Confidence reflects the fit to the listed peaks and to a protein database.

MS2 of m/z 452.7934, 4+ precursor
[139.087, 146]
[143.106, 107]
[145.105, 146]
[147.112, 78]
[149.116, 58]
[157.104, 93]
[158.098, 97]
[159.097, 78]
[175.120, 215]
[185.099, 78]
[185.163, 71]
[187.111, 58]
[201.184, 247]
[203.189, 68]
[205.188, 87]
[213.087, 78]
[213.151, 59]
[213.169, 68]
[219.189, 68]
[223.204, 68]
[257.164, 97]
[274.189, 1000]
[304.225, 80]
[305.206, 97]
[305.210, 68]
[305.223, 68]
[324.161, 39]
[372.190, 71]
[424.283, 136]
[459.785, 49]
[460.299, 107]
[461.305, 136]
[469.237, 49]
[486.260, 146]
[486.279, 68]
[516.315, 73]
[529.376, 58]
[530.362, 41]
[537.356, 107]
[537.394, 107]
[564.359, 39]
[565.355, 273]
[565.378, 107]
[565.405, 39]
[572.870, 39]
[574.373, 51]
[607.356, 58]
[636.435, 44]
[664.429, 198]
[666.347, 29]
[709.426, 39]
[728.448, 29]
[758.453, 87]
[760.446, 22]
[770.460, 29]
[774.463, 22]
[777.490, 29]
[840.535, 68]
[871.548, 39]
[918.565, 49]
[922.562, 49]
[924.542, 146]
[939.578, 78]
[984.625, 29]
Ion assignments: 175.120 is y(1), 274.189 is y(2), 486.260 is y(4), 918.565 is y(5), 459.785 is y(5)++, 572.870 is y(7)++, 565.355 is b(2), 664.429 is b(3), 257.164 is y(2)-NH3, 372.190 is y(3)-NH3, 469.237 is y(4)-NH3, 564.359 is y(7)-NH3++, 424.283 is a(1), 636.435 is a(3), 305.210 is whole tag
Putative peptide: [iTRAQ8plex]-FLVILK[iTRAQ8plex]PDVR (99%)
Modified residues: an iTRAQ 8-plex tag on the N-terminus and an iTRAQ 8-plex tag on K6
Monoisotopic mass: 1807.1545 Da
Mass error: -5.5 ppm
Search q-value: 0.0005
Observed mass: 1807.144 Da
Order taken from the database: F1-L2, P7-D8

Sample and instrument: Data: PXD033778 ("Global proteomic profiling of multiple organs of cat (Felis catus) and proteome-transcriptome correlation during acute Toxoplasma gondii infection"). In terms of species, the sample is from Felis catus. Proteolysis was carried out with trypsin. Spectra from TripleTOF 5600.